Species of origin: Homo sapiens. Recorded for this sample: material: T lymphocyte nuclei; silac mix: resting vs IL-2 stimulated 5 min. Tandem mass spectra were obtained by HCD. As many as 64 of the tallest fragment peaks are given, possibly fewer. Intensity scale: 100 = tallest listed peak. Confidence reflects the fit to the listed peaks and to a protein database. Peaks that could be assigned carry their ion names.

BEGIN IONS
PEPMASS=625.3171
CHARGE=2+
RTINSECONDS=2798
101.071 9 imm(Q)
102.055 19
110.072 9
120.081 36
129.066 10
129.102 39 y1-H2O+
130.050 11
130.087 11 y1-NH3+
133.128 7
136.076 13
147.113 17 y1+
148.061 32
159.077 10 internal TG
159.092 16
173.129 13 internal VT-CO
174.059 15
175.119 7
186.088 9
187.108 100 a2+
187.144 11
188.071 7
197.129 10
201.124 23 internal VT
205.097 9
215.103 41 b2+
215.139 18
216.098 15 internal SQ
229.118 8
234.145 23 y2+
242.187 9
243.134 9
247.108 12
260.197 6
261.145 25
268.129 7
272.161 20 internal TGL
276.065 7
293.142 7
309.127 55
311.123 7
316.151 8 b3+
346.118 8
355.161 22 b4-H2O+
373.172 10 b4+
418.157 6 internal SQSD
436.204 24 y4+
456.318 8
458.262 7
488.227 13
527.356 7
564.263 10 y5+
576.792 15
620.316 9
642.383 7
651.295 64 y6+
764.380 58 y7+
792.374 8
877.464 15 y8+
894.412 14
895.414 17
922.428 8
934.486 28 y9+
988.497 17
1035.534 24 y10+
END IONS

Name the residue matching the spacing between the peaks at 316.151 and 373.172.
The spacing of 57.021 matches glycine (G), whose residue mass is 57.021.

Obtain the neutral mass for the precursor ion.
The expression (m/z − 1.00728) × 2 evaluates to 1248.620 Da.

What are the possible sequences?
N[+0.9840]VTGLLSQSDSK (prob. 99%)

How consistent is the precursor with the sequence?
Calculation gives m/z 625.3172, hence an error of -0.1 ppm.

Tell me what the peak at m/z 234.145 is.
The ion y2+ accounts for m/z 234.145: the last 2 residues (SK), charge 1+.

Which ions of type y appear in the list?
y1, y2, y4, y5, y6, y7, y8, y9 and y10.